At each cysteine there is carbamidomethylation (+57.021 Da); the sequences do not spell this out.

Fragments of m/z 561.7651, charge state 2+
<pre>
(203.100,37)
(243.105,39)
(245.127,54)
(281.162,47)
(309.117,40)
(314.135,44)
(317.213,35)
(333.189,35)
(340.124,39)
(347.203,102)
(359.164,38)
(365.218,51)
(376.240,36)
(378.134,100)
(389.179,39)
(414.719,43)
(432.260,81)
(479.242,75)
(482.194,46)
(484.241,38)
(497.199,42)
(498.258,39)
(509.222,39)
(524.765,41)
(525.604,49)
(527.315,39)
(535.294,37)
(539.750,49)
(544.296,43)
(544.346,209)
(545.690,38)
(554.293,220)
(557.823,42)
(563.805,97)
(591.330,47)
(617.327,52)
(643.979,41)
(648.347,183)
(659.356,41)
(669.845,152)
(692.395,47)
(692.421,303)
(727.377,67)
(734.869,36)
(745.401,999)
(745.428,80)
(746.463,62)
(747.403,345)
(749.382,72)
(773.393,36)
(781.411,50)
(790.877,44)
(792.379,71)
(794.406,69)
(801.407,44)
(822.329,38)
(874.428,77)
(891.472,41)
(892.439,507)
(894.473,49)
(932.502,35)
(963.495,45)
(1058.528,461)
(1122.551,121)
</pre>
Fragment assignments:
347.203: y3 +ATR
591.330: y5 +LM
648.347: y6 +G
745.401: y7 +P
892.439: y8 +M(ox)
378.134: b3 +TEM(ox)
874.428: y8-H2O
314.135: b3-CH4SO
203.100: a2
Possible identities:
- TEM(ox)PGLMATR - secure, 99%
Mods: oxidation on M3
Formula: C45H79N13O16S2
Calculated monoisotopic mass: 1121.5209 Da
Error: -4.7 ppm
Matched intensity: 34%
Bond coverage: 5 of 9
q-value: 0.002
Protein: Adenosylhomocysteinase (ahcY, Q9ABH0)
Location: 24-33
Protein's organism: Caulobacter vibrioides
Observed mass: 1121.516 Da
Stretches of unproven order: T1-E2, L6-M7, A8-R10

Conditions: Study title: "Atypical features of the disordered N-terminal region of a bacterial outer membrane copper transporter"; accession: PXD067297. The sample material stems from Caulobacter vibrioides NA1000. Sample conditions: strain: NA1000; medium: PYE. Digestion protease: trypsin. The data come from timsTOF Pro.